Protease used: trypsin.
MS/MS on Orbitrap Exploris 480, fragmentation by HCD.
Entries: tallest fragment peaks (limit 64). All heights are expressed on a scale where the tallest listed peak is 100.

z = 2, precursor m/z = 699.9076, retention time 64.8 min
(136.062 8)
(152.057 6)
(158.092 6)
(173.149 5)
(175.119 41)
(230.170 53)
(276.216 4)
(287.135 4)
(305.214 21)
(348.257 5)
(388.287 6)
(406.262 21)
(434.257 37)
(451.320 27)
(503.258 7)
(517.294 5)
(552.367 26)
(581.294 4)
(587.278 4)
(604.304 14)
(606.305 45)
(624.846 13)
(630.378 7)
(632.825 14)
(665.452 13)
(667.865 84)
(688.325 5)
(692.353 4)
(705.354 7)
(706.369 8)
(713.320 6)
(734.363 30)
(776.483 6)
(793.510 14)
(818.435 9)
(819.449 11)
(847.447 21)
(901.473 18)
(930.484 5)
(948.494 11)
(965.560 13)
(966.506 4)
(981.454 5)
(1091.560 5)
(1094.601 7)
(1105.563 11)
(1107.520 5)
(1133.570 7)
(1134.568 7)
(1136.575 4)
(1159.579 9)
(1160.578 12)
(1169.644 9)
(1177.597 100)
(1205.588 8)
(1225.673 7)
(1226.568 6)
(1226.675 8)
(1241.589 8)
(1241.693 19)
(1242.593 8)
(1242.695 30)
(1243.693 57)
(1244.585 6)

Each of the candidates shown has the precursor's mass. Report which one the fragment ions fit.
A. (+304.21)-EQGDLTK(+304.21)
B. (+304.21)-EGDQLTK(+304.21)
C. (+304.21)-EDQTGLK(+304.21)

Result: B, (+304.21)-EGDQLTK(+304.21).

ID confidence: very high, 99%
Marked peaks:
305.214	intact tag
406.262	a1
434.257	b1
451.320	y1
552.367	y2
606.305	b3
665.452	y3
706.369	a4
734.363	b4
776.483	y4-NH3
793.510	y4
819.449	a5
847.447	b5
930.484	b6-H2O
948.494	b6
965.560	y6